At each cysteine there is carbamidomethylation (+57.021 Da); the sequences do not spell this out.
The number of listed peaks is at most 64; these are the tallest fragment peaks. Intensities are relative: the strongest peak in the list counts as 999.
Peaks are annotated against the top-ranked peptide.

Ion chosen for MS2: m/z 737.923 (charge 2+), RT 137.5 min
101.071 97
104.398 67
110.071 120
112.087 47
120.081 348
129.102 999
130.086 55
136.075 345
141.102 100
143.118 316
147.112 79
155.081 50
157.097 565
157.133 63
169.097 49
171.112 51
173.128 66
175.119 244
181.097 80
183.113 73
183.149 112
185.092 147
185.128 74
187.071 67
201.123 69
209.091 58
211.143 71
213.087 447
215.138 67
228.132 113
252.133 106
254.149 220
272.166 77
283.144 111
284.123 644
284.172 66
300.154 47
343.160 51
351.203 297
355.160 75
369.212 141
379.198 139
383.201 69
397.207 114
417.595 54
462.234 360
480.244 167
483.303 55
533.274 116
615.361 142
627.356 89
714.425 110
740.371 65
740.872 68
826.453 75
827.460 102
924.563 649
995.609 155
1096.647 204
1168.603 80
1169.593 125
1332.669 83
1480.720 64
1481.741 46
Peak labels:
m/z 175.119: y1
m/z 615.361: y6
m/z 714.425: y7
m/z 924.563: y9
m/z 995.609: y10
m/z 1096.647: y11
m/z 209.091: b2
m/z 379.198: b4
m/z 480.244: b5
m/z 462.234: b5-H2O
m/z 533.274: b6-H2O
m/z 181.097: a2
m/z 252.133: a3
m/z 351.203: a4
m/z 228.132: int(VGA)
m/z 369.212: int(PAVT)
m/z 101.071: immonium Q
m/z 112.087: immonium R-NH3
Putative peptide: (-17.03)-QPAVTAPIVGASKPR
Probability correct: 99%
Modifications: cyclisation to pyroglutamate on the N-terminus | Calculated mass: 1473.8304 Da | Protein: Oxidoreductase, aldo/keto reductase family protein (L490_2923, A0ABR4RB61) | Residues: 278-292 | Taxon: Bordetella bronchiseptica | Neutral mass: 1473.831 Da

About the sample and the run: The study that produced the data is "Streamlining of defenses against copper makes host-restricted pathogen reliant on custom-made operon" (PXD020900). The biological source of the sample is Bordetella bronchiseptica. Experimental condition: material: cells; medium: Stainer-Scholte medium. enzyme=trypsin. Instrument = Q Exactive.